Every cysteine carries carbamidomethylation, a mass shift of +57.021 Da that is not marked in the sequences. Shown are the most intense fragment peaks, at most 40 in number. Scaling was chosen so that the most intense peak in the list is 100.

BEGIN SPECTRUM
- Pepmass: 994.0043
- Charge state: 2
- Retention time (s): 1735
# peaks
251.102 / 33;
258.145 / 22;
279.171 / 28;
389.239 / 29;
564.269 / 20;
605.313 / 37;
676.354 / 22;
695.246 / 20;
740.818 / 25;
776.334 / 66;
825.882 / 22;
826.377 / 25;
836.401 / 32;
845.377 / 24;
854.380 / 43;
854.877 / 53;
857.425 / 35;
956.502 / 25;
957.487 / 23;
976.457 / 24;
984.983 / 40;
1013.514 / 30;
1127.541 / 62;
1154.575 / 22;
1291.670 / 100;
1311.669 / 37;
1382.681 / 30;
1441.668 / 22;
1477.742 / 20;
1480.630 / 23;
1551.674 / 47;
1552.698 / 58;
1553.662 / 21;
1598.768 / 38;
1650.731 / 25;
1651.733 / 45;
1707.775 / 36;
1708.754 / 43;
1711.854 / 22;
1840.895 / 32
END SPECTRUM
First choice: LNEQEDRLEAIASELEK (prob. 90%)
Modified residues: none | Precursor mass error: +1.8 ppm | Cleavages seen: 6 of 16 | Protein match: DUF4139 domain-containing protein (MXAN_0657, Q1DEJ8) | Protein's organism: Myxococcus xanthus | Stretches of unproven order: L1-E9, A10-I11, S13-E14
Assignments: 258.145: y_2-H2O, 389.239: y_3, 564.269: b_9 2+, 605.313: y_5, 676.354: y_6, 984.983: parent-H2O 2+, 1127.541: b_9, 1311.669: b_11, 1382.681: b_12, 1598.768: b_14, 1711.854: b_15, 1840.895: b_16

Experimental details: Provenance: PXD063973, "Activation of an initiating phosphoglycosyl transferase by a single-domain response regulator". Sample: Myxococcus xanthus DK 1622. Digestion of the proteins employed trypsin. How were the spectra acquired? On Orbitrap Exploris 480, using HCD.